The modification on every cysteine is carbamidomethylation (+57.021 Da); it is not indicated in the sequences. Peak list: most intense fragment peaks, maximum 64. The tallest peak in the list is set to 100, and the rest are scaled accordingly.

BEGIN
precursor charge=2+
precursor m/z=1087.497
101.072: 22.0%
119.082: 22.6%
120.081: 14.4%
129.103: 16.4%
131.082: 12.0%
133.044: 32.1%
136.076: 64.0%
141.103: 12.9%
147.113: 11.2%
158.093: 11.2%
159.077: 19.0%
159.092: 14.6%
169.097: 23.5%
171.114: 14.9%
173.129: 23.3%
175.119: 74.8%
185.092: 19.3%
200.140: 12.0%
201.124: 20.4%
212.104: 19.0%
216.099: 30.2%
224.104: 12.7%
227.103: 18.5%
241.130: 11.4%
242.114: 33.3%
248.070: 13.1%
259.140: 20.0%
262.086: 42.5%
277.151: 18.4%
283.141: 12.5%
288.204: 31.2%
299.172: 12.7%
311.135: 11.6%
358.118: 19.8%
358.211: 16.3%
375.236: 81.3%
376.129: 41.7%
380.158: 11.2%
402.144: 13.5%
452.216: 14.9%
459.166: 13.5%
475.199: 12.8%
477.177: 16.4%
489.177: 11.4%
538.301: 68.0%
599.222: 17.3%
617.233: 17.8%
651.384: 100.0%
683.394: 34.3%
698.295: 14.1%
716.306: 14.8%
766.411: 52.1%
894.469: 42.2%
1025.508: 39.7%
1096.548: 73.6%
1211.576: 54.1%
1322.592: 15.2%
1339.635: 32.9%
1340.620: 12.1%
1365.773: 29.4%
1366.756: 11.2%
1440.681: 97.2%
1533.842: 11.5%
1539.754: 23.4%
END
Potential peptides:
1. GTTCSQVTQDAMQDLYSLR (very strong)
Matched intensity: 72%
Bond coverage: 14 of 18
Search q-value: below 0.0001
Measured neutral mass: 2172.979 Da
Residues whose order the peaks leave open: G1-T2, T3-Q6
Labelled peaks:
m/z 175.119: y1
m/z 288.204: y2
m/z 375.236: y3
m/z 538.301: y4
m/z 651.384: y5
m/z 766.411: y6
m/z 894.469: y7
m/z 1025.508: y8
m/z 1096.548: y9
m/z 1211.576: y10
m/z 1339.635: y11
m/z 1440.681: y12
m/z 1539.754: y13
m/z 159.077: b2
m/z 158.093: y1-NH3
m/z 358.211: y3-NH3
m/z 242.114: b3-H2O
m/z 402.144: b4-H2O
m/z 489.177: b5-H2O
m/z 617.233: b6-H2O
m/z 716.306: b7-H2O
m/z 131.082: a2
m/z 173.129: VT-CO internal
m/z 201.124: VT internal
m/z 216.099: SQ internal
m/z 248.070: CS internal
m/z 262.086: TC internal
m/z 358.118: CSQ-H2O internal
m/z 376.129: CSQ internal
m/z 475.199: CSQV internal
m/z 477.177: TCSQ internal
m/z 101.072: immonium Q
m/z 133.044: immonium C(cam)
m/z 136.076: immonium Y

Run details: The sample derives from Neurospora crassa. The protease used was trypsin. Analysis was carried out on Q Exactive.